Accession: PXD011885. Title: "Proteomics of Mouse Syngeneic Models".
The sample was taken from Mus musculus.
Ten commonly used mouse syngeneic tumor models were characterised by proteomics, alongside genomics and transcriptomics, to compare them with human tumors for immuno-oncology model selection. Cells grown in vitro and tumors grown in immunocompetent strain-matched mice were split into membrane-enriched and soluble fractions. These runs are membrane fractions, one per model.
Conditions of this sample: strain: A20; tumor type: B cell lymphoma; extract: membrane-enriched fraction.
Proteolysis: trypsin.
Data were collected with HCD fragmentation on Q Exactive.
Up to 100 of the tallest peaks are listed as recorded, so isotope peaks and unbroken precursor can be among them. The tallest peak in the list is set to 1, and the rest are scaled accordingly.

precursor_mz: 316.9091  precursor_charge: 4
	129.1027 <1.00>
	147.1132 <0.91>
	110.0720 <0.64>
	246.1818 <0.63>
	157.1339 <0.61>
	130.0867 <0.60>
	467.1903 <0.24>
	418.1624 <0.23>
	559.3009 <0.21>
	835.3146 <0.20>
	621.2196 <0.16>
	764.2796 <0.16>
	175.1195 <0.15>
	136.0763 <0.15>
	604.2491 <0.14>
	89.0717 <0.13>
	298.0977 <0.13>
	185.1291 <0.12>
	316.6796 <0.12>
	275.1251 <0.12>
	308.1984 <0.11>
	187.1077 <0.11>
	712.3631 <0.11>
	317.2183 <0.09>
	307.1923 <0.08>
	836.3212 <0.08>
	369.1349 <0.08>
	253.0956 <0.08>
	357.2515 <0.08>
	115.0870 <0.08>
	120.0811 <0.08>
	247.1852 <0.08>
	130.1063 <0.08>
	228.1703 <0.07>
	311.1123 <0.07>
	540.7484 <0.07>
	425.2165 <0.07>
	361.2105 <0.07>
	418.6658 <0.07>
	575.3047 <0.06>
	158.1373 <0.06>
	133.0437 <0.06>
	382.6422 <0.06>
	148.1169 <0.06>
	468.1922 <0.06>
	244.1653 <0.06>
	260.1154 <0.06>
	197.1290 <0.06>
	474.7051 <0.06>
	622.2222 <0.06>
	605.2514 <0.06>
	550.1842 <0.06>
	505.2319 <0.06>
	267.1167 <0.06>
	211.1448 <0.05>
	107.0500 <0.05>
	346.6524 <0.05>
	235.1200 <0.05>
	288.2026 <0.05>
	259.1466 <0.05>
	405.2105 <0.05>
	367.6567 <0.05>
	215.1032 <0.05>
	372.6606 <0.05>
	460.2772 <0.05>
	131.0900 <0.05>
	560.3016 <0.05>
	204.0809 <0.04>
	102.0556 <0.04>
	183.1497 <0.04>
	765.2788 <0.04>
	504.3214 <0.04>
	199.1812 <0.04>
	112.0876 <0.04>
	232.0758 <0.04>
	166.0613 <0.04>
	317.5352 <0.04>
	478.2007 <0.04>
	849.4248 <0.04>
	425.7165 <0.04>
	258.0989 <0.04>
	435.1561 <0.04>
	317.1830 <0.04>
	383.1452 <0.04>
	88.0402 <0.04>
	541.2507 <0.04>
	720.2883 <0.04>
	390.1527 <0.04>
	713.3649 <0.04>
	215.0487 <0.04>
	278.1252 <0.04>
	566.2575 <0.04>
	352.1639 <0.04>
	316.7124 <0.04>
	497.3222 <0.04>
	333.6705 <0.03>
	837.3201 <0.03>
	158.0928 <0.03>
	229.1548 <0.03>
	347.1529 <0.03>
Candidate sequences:
#1 ALAC[Carbamidomethyl]HHDVDVK	99%
Modifications: carbamidomethylation on C4
Monoisotopic mass: 1263.6030 Da
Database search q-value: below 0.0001
Source protein: Armadillo repeat-containing protein 10 (Armc10, Q9D0L7)
Location: 286-296
Order not shown by the fragments: A1-L2
Fragment ions: [(147.11, "y1"), (246.18, "y2"), (361.21, "y3"), (460.28, "y4"), (575.30, "y5"), (712.36, "y6"), (849.42, "y7"), (425.22, "y7 2+"), (505.23, "y8 2+"), (540.75, "y9 2+"), (185.13, "b2"), (129.10, "y1-H2O"), (130.09, "y1-NH3"), (229.15, "y2-NH3"), (157.13, "a2"), (228.17, "a3"), (187.11, "internal DV-CO"), (204.08, "internal AC[Carbamidomethyl]-CO"), (215.10, "internal DV"), (232.08, "internal AC[Carbamidomethyl]"), (253.10, "internal HD"), (275.13, "internal HH"), (298.10, "internal C[Carbamidomethyl]H"), (352.16, "internal HDV"), (369.13, "internal AC[Carbamidomethyl]H"), (390.15, "internal HHD"), (435.16, "internal C[Carbamidomethyl]HH"), (467.19, "internal HDVD"), (550.18, "internal C[Carbamidomethyl]HHD"), (88.04, "Imm-D"), (110.07, "Imm-H"), (133.04, "Imm-C(cam)"), (130.11, "y1-H2O isotope"), (131.09, "y1-NH3 isotope"), (148.12, "y1 isotope"), (158.14, "a2 isotope"), (247.19, "y2 isotope"), (425.72, "y7 2+ isotope"), (468.19, "internal HDVD isotope"), (541.25, "y9 2+ isotope"), (713.36, "y6 isotope")]